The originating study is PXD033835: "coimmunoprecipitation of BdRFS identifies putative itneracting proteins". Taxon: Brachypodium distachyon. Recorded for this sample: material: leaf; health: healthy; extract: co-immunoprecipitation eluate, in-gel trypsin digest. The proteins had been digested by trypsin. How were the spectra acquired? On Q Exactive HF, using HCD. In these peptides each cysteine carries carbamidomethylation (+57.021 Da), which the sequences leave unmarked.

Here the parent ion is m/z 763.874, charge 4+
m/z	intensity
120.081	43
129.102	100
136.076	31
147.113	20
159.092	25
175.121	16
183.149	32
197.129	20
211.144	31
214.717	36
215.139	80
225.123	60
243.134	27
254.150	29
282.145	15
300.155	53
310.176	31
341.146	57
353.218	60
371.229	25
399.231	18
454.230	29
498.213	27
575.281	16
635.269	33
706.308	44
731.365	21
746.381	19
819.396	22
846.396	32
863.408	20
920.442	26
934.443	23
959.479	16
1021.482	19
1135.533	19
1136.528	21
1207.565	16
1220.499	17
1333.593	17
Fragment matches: 175.121 y1 +R; 498.213 y3 +YC; 635.269 y4 +H; 706.308 y5 +A; 819.396 y6 +L; 920.442 y7 +T; 1021.482 y8 +T; 1135.533 y9 +N; 243.134 b2 +EL; 300.155 b3 +G; 399.231 b4 +V; 959.479 b18²⁺; 225.123 b2-H2O; 282.145 b3-H2O; 215.139 a2; 371.229 a4; 183.149 int PI-CO; 197.129 int VP; 211.144 int PI; 254.150 int GVP; 120.081 F immonium; 136.076 Y immonium; 1136.528 y9 M+1
Peptide: ELGVPIVM[+15.9949]HDYLTGGFTANTTLAHYCR
Estimated probability: 0.90
Modifications: oxidation on M8
Matched intensity: 57%
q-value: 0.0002
Observed mass: 3051.467 Da
Stretches of unproven order: E1-L2, P5-A18, Y25-C26